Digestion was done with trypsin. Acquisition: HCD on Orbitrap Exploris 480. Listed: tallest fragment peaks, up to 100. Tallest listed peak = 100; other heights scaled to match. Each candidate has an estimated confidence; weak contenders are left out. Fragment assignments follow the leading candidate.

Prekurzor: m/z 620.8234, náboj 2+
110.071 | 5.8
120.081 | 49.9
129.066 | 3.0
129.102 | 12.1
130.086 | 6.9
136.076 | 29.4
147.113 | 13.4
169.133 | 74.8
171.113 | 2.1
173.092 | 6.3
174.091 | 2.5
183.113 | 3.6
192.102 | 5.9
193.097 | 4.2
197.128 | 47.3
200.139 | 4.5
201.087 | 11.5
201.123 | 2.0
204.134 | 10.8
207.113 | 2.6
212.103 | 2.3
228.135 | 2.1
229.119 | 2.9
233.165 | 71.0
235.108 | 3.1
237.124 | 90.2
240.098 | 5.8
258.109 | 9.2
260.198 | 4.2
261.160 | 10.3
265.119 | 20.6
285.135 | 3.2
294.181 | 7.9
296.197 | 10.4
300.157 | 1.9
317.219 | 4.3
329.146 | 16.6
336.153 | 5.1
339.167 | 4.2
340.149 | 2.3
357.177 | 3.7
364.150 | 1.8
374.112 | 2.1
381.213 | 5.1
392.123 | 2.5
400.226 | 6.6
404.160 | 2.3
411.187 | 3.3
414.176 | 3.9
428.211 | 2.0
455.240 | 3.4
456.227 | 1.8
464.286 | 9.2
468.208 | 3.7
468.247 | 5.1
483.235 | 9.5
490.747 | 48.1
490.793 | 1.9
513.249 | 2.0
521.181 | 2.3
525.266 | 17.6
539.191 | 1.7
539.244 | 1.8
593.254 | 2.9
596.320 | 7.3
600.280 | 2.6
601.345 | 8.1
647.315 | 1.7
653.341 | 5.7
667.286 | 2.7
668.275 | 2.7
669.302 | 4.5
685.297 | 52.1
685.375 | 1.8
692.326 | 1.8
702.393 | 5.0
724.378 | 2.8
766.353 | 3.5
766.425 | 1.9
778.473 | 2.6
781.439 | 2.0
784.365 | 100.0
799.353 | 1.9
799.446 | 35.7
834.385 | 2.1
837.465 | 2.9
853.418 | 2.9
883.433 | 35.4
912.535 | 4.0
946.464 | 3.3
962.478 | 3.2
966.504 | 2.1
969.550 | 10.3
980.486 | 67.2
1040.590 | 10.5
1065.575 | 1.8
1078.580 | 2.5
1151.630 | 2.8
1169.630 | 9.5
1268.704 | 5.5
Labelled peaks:
147.113 → y1
294.181 → y2
381.213 → y3
468.247 → y4
525.266 → y5
685.297 → y6
784.365 → y7
883.433 → y8
980.486 → y9
490.747 → y9^2
261.160 → b2
129.102 → y1-H2O
130.086 → y1-NH3
667.286 → y6-H2O
668.275 → y6-NH3
766.353 → y7-H2O
962.478 → y9-H2O
233.165 → a2
169.133 → int PV-CO
197.128 → int PV
207.113 → int SF-CO
235.108 → int SF
296.197 → int PVV
392.123 → int C(cam)GSS
404.160 → int VC(cam)GS
456.227 → int PVVC(cam)
513.249 → int PVVC(cam)G
600.280 → int PVVC(cam)GS
120.081 → Imm-F
Possible sequences:
1) FIPVVC(cam)GSSFK - 99%
Mods: carbamidomethylation on C6
Theoretical neutral mass: 1239.6322 Da
Matched intensity: 59%
Backbone bonds with an ion: 9 of 10
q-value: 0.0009
Measured neutral mass: 1239.632 Da
Residues the ladder does not order: F1-I2
Probable co-eluting peptide: TYAEQVEAGLPTHFIGK [z=3] - y2 204.134, b2 265.119, y3 317.219, b3 336.153, y4 464.286, b5 593.254, y5 601.345, b6 692.326, y6 702.393, y7 799.446, y8 912.535, y9 969.550, y10 1040.590, y11 1169.630, y12 1268.704